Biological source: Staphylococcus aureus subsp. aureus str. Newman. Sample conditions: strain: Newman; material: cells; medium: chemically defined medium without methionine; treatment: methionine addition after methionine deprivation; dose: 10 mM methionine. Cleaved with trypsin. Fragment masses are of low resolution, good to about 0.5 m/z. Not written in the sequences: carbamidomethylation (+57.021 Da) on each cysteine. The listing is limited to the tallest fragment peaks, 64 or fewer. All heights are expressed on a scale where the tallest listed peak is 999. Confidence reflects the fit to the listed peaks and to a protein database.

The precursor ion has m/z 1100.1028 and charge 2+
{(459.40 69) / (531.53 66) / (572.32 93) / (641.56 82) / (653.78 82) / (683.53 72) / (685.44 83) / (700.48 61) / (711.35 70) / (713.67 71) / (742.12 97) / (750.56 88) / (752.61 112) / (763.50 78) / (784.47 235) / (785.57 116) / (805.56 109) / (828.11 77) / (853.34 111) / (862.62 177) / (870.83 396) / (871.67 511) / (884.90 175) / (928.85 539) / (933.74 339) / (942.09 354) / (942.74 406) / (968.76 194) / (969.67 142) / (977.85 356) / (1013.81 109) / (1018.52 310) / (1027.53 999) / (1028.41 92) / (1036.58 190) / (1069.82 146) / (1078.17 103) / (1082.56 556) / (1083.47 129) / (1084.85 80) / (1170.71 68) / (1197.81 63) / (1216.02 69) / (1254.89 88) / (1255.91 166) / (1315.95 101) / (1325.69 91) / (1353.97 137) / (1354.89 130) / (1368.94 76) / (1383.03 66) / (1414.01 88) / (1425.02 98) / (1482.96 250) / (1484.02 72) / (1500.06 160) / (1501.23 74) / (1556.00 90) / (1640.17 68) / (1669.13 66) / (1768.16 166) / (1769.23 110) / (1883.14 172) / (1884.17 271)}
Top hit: LTEDIQGKVDRLNSVVDAVK
Certainty: confident
Mods: none | Chemical formula: C94H163N27O33 | Share of listed intensity explained: 41% | Cleavages seen: 13 of 19
Ion assignments: 531.53 y5, 1216.02 y11, 1500.06 y14, 750.56 y14++, 928.85 y17++, 459.40 b4, 572.32 b5, 700.48 b6, 1255.91 b11, 1368.94 b12, 1482.96 b13, 1669.13 b15, 1768.16 b16, 884.90 b16++, 1883.14 b17, 942.09 b17++, 977.85 b18++, 1027.53 b19++, 1197.81 y11-H2O, 1425.02 y13-H2O, 683.53 b6-NH3, 1484.02 b13 M+1, 1501.23 y14 M+1, 1769.23 b16 M+1